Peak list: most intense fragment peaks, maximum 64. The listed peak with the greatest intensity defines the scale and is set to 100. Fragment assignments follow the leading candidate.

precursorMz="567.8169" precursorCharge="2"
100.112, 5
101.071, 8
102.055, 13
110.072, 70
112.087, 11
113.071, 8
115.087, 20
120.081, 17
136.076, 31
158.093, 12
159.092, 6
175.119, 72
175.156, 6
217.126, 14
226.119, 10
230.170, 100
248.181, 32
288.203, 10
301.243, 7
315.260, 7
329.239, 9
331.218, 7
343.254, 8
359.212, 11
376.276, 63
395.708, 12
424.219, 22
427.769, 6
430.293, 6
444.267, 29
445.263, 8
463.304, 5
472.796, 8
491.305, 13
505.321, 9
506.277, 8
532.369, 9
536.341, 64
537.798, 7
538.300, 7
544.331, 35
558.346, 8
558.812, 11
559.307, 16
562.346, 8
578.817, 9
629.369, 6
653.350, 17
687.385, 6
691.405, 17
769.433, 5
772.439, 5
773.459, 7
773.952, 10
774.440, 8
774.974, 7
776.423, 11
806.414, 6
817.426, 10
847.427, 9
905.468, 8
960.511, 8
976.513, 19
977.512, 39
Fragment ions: y1 +R (175.119); y2 +L (288.203); y6 (776.423); b1 +[TMT6plex]-E (359.212); b2 +F (506.277); b3 +F (653.350); b4 2+ +H (395.708); b5 +G (847.427); b5 2+ (424.219); b6 +L (960.511); y1-NH3 (158.093); a1 (331.218); precursor-H2O 2+ (558.812); precursor-NH3 2+ (559.307); immonium E (102.055); immonium H (110.072); immonium R-NH3 (112.087); immonium F (120.081); tag ion (230.170)
Top candidate: [TMT6plex]-EFFHGLR
Conf.: 99%
Elemental formula: C51[13C]4H80N13[15N]O12; Monoisotopic mass: 1133.6185 Da; Intensity explained: 41%; Cleavages seen: 6 of 6; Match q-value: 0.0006; From protein: RNA-binding protein 12 (Rbm12, A0A9K3Y8G9); Position in protein: 322-328

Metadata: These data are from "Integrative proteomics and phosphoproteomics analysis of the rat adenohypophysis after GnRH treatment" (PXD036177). Organism(s): Rattus norvegicus. The sample: material: adenohypophysis; multiplexed conditions: negative control and GnRH (gonadorelin) treated. Proteins were proteolysed with trypsin. Instrument: Q Exactive HF (fragmentation by HCD).